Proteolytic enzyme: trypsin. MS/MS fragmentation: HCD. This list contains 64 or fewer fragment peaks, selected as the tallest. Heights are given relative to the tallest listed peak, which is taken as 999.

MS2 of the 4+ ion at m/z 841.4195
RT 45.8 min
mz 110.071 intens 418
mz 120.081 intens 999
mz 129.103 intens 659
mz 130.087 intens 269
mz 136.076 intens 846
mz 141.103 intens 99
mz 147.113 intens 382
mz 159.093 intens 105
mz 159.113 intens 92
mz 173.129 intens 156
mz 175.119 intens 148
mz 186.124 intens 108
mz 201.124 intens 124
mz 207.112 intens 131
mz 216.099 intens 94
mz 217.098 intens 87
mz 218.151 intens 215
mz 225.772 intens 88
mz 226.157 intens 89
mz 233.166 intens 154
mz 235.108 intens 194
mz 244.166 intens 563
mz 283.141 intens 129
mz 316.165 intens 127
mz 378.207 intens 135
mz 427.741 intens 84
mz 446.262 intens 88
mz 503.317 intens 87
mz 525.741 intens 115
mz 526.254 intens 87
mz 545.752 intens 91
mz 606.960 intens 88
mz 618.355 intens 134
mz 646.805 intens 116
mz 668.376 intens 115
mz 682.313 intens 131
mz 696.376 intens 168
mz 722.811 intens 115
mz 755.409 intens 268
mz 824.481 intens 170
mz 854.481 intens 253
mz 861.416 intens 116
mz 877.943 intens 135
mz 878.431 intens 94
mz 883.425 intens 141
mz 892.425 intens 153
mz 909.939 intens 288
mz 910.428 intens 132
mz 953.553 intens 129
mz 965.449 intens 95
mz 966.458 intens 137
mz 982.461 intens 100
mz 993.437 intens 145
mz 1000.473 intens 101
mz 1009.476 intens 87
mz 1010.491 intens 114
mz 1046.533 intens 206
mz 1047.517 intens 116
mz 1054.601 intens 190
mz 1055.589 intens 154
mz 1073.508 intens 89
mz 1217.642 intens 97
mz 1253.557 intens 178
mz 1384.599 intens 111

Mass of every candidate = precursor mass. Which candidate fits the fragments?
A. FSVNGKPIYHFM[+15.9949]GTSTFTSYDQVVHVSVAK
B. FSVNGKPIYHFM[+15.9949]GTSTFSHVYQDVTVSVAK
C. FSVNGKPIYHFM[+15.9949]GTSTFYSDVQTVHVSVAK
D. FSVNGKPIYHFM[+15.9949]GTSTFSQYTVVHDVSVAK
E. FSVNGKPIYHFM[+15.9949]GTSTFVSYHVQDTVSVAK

Option D: FSVNGKPIYHFM[+15.9949]GTSTFSQYTVVHDVSVAK. Tally of matched b and y ions: 8 for A, 9 for B, 8 for C, 18 for D and 8 for E.

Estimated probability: 99%
Assignments: {"imm. H": 110.07, "imm. F": 120.08, "y1-H2O": 129.10, "y1-NH3": 130.09, "imm. Y": 136.08, "y1": 147.11, "y3 2+": 159.11, "internal-GK": 186.12, "y2-NH3": 201.12, "a2": 207.11, "internal-SQ": 216.10, "b2-H2O": 217.10, "y2": 218.15, "internal-KP": 226.16, "b2": 235.11, "b3-H2O": 316.17, "y7 2+": 378.21, "y8 2+": 427.74, "y5": 503.32, "y6": 618.36, "y7": 755.41, "y8": 854.48, "y23 3+": 878.43, "b16-H2O 2+": 883.43, "b16 2+": 892.43, "y9": 953.55, "b18-H2O 2+": 1000.47, "b18 2+": 1009.48, "y27 3+": 1010.49, "y10": 1054.60, "b19 2+": 1073.51, "y11": 1217.64}